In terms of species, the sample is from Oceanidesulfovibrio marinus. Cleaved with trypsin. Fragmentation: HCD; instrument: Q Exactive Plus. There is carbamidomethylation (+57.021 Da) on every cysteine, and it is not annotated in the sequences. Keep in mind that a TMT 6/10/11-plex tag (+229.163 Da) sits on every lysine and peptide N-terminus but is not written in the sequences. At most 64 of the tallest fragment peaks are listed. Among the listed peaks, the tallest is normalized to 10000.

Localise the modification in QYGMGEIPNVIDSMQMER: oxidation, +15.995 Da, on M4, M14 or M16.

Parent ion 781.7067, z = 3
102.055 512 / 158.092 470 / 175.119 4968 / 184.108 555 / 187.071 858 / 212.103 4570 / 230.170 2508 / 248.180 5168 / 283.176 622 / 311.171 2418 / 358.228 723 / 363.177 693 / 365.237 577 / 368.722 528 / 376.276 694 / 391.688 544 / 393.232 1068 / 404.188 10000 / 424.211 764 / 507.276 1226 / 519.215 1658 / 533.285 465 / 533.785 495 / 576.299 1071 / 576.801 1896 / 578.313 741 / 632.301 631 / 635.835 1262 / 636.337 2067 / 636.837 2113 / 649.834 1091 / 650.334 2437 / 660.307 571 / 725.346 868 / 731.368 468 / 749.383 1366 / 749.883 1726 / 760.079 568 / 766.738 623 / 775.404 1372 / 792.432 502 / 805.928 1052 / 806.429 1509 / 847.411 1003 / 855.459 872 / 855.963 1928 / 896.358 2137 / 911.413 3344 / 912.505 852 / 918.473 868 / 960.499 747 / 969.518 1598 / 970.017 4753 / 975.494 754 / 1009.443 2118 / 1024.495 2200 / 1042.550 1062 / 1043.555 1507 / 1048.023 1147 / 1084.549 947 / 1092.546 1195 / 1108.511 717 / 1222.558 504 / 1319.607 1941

The site turns out to be M4: QYGM[+15.9949]GEIPNVIDSMQMER. There is a fit between y7 at 896.358, b6 at 911.413 and b7 at 1024.495 and M4, and none between y7 at 896.358, b6 at 911.413 and b7 at 1024.495 and M14. Ion(s) y7 at 896.358, b6 at 911.413 and b7 at 1024.495: match for M4, no match for M16.

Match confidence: 99%
Peaks accounted for:
- y1, 175.12
- y7, 896.36
- y8, 1009.44
- y9, 1108.51
- y10, 1222.56
- y11, 1319.61
- y11^2+, 660.31
- b1, 358.23
- b3, 578.31
- b4, 725.35
- b6, 911.41
- b7, 1024.50
- y1-NH3, 158.09
- b6-CH4SO, 847.41
- b7-CH4SO, 960.50
- internal PNV, 311.17
- imm(E), 102.06
- whole tag, 230.17